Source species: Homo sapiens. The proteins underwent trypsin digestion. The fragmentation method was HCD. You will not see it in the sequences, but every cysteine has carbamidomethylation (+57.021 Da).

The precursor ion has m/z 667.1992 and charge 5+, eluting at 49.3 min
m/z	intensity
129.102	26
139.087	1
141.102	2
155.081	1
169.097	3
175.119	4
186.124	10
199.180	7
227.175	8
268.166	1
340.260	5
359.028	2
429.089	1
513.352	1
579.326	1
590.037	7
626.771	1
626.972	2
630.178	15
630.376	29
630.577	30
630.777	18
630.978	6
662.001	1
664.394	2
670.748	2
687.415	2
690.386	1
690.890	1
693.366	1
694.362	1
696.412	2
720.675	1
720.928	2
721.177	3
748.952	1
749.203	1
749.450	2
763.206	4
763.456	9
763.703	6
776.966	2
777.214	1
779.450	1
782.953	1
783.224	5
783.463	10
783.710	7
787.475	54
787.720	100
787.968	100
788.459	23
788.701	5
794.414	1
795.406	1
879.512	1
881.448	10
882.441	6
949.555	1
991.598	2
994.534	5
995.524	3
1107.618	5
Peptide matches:
- GKPGLVKQRTQEIETRLRLAGLTVSSPLKR (low)
Neutral mass: 3330.960 Da
Fragment assignments:
169.10: b2-NH3
175.12: y1
186.12: b2
268.17: b6-NH3++
513.35: y4
590.04: y16+++
630.18: y28^5
630.38: y28^5 M+1
630.58: y28^5 M+2
630.78: y28^5 M+3
670.75: y18+++
687.42: y6
782.95: b14++